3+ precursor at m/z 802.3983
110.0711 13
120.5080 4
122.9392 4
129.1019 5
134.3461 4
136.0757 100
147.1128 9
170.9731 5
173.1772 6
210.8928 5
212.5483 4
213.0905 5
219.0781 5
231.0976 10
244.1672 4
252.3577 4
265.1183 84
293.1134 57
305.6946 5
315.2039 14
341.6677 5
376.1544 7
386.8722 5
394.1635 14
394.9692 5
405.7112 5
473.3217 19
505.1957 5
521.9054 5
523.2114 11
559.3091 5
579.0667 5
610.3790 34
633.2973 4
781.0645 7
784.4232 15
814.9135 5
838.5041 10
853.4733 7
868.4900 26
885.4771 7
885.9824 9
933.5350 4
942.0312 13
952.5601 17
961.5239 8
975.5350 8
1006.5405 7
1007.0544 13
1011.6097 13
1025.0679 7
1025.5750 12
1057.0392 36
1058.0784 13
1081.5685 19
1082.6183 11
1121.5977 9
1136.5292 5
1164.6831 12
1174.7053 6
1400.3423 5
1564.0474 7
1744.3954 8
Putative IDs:
1. YETELAM(ox)RQSVENDIHGLRK - 90%
Mods: oxidation on M7
Monoisotopic mass: 2404.1805 Da
Precursor error: -3.1 ppm
Matched intensity: 56%
Cleavages seen: 8 of 19
Organism: Homo sapiens
Observed mass: 2404.173 Da
Residues whose order the peaks leave open: Y1-E2, L5-V11, E12-N13, D14-I15, G17-R19
Peak annotations:
- immonium Y, 136.08
- a2, 265.12
- b2, 293.11
- y18++, 1057.04
- y5, 610.38
- y9, 1081.57
- y4, 473.32
- b3, 394.16
- immonium H, 110.07
- b4, 523.21
- y7, 838.50
- internal ET, 231.10
- y1, 147.11
- b3-H2O, 376.15
- y17++, 1006.54
- y5++, 305.69
- b4-H2O, 505.20
- y1-H2O, 129.10

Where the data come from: This one is from Homo sapiens. Digested with trypsin. Fragmentation type: HCD.